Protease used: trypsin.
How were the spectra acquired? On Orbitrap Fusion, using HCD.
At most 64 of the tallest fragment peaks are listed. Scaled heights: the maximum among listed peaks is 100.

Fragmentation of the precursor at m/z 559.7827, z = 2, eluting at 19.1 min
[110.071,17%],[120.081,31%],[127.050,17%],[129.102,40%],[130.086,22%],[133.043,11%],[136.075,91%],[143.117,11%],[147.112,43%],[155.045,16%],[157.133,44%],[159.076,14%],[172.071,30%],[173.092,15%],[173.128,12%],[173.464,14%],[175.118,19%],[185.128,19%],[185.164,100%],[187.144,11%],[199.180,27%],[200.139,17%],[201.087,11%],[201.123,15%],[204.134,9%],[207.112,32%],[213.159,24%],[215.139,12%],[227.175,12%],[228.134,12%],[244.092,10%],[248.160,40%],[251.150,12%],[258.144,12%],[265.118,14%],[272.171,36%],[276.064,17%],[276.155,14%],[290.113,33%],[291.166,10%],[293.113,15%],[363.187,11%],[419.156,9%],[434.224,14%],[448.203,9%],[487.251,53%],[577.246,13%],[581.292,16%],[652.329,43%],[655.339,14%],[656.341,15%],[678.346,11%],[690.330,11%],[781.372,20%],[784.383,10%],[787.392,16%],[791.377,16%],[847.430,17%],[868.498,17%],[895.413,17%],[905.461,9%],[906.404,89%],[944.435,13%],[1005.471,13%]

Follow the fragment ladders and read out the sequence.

For the precursor at m/z 559.7827 in charge state 2+, the neutral mass is 1117.551 Da.

The y ladder begins at 19.018 (water plus a proton) and is read from the C-terminus:
y1 147.112: +128.094 = K
y2 276.155: +129.043 = E
y4 448.203: +172.048 = a gap consistent with D + G
y5 577.246: +129.043 = E
y6 690.330: +113.084 = L/I
y7 791.377: +101.047 = T
y8 906.404: +115.027 = D
y9 1005.471: +99.067 = V
Last y ion to MH+: 113.09 = L/I

What the steps support is LVDTLE(172.048 Da)EK; they leave the rest open. I and L are not distinguished.

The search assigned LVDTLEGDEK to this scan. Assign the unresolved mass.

GD weighs 172.048, for the gap of 172.048.
Calculated mass 1117.550 Da; observed 1117.551 Da.

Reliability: 99%
Matched peaks:
ion	m/z
y1-18	129.102
y1-17	130.086
y1	147.112
a2	185.164
b2	213.159
y2-18	258.144
y2	276.155
y4	448.203
y5	577.246
y6	690.330
y7	791.377
y8	906.404
y9	1005.471
Probably co-isolated: GNYEAFADTK, 2+, precursor 558.25. Ions: b2 172.071, y2 248.160, y3 363.187, y4 434.224, y5 581.292, y6 652.329, y7 781.372, y8 944.435